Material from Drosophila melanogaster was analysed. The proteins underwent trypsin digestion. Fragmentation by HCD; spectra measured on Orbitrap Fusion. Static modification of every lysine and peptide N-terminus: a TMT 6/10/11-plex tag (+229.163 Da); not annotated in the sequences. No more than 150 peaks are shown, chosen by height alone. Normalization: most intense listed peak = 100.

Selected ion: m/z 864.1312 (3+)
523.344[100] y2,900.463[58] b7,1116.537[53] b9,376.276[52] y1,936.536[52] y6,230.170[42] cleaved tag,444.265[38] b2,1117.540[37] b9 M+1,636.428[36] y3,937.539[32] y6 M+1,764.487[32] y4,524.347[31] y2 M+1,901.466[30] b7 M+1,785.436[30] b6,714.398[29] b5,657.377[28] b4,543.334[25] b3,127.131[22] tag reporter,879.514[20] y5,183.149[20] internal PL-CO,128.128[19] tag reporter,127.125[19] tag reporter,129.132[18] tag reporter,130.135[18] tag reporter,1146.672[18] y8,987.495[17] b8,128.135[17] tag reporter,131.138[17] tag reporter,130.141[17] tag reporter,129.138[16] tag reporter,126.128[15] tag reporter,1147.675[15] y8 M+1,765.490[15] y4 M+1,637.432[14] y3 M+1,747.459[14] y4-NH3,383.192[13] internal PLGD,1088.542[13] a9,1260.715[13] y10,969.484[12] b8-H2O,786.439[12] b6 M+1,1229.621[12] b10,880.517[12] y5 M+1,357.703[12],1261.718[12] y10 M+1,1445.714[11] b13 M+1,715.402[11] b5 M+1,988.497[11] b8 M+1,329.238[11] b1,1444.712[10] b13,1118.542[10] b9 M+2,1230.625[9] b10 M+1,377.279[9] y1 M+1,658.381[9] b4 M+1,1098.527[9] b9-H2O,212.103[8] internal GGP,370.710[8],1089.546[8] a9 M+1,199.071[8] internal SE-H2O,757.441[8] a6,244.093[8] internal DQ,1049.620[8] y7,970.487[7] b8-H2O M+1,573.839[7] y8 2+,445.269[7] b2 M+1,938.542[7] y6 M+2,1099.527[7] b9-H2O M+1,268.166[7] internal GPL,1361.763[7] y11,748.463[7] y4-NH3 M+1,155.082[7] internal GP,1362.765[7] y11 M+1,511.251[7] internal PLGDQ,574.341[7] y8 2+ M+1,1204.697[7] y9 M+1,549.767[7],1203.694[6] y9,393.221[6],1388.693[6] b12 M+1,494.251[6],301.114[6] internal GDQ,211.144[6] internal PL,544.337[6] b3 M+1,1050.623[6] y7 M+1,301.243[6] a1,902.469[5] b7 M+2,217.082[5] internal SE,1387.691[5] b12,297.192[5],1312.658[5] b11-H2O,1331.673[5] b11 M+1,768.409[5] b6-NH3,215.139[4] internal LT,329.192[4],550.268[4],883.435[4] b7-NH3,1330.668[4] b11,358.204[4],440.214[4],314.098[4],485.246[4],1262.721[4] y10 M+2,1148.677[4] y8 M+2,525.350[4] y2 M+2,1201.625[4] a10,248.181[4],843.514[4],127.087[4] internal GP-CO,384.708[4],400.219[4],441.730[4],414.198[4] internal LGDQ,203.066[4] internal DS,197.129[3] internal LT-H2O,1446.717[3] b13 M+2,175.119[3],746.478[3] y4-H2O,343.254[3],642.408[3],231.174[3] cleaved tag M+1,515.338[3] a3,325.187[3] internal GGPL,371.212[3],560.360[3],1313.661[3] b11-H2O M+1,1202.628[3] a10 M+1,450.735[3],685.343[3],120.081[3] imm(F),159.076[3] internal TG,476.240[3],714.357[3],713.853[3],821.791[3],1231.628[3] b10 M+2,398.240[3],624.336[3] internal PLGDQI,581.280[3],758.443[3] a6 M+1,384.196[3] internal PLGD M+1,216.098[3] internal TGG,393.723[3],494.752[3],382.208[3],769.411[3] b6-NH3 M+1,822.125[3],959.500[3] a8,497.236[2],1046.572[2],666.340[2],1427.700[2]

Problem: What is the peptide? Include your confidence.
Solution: VDVNGADSELTGGPLGDQIFK
Match confidence: 99%